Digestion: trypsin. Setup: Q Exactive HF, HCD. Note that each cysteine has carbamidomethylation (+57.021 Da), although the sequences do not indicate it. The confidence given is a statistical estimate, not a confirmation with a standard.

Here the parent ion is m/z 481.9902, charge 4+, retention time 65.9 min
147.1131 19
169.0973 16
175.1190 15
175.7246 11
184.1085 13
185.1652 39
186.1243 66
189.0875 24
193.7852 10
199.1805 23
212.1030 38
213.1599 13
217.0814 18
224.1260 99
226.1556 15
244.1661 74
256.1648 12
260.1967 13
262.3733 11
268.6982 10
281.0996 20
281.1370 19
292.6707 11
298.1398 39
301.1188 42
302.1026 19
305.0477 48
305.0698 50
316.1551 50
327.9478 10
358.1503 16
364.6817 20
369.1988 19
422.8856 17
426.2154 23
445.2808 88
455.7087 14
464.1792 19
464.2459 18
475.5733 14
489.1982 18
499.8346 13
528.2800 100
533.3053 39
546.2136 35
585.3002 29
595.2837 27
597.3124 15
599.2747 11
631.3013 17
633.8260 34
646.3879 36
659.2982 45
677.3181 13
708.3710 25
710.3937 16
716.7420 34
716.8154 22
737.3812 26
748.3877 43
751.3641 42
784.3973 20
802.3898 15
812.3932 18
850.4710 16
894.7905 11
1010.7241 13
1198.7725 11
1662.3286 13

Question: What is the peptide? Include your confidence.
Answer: GYHMGLPNPRPGMCLPK (0.99)

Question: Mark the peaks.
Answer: 147.1131 y(1)+, 244.1661 y(2)+, 802.3898 y(7)+, 528.2800 y(9)++, 585.3002 y(10)++, 633.8260 y(11)++, 422.8856 y(11)+++, 784.3973 y(14)++, 358.1503 b(3)+, 489.1982 b(4)+, 546.2136 b(5)+, 659.2982 b(6)+, 226.1556 y(2)-H2O+, 631.3013 y(5)-NH3+, 316.1551 y(5)-NH3++

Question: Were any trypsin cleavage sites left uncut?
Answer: None were missed.